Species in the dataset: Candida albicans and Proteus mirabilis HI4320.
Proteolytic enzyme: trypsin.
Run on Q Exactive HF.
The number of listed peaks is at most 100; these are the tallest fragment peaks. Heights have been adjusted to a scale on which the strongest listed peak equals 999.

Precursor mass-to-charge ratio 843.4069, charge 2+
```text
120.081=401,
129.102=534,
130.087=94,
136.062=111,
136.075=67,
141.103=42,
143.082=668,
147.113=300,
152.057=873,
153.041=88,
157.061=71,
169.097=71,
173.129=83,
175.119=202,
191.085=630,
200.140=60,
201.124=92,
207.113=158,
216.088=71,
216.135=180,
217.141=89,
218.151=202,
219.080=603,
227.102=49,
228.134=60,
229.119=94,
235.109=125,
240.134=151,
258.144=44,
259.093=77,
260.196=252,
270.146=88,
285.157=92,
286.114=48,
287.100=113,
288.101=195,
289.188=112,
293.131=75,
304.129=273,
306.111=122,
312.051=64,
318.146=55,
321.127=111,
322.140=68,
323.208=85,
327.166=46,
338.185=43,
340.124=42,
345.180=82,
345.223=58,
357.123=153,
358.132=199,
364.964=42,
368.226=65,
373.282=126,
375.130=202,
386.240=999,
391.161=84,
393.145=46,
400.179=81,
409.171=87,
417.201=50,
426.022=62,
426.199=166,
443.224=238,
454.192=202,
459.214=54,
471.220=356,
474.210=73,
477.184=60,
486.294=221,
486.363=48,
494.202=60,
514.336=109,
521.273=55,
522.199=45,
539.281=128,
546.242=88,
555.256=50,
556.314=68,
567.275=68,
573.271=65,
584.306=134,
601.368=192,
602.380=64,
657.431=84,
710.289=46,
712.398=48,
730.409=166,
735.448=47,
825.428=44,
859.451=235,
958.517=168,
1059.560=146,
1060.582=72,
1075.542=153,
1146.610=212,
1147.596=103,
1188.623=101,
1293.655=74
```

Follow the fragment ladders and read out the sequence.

In neutral form, the 2+ precursor at m/z 843.4069 has a mass of 1684.799 Da.

The y ions, taken from the C-terminus, build up from water plus a proton (19.018):
y1 147.113: +128.095 = K
y2 218.151: +71.038 = A
y3 289.188: +71.037 = A
y4 386.240: +97.052 = P
y5 514.336: +128.096 = K
y6 601.368: +87.032 = S
y7 730.409: +129.041 = E
y8 859.451: +129.042 = E
y9 958.517: +99.066 = V
y10 1059.560: +101.043 = T
y11 1146.610: +87.050 = S
From the last y ion to the whole peptide (MH+): 539.20 = unidentified residues

The b ions, taken from the N-terminus, build up from a proton (1.007):
b2 219.080: +218.073 = a gap, perhaps A + M(+15.99), or M + S
b3 306.111: +87.031 = S
b4 393.145: +87.034 = S

Given the precursor mass, the b ion at 393.145 and the y ion at 1146.610 break bonds that are 147.06 apart: F

From these steps alone: <gap 218.073>SSFSTVEESKPAAK.

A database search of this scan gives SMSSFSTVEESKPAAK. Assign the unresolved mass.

- SM: calculated 218.073, observed 218.073
Peptide mass: 1684.798 Da (calculated).

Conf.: 0.99
Annotation: 147.113 is y1+, 218.151 is y2+, 289.188 is y3+, 386.240 is y4+, 514.336 is y5+, 601.368 is y6+, 730.409 is y7+, 859.451 is y8+, 958.517 is y9+, 1059.560 is y10+, 1146.610 is y11+, 1293.655 is y12+, 219.080 is b2+, 306.111 is b3+, 393.145 is b4+, 129.102 is y1-H2O+, 130.087 is y1-NH3+, 200.140 is y2-H2O+, 201.124 is y2-NH3+, 368.226 is y4-H2O+, 712.398 is y7-H2O+, 288.101 is b3-H2O+, 375.130 is b4-H2O+, 522.199 is b5-H2O+, 710.289 is b7-H2O+, 191.085 is a2+, 240.134 is int(PAA), 304.129 is int(SSF-H2O), 322.140 is int(SSF), 409.171 is int(SSFS), 417.201 is int(STVE), 120.081 is imm. F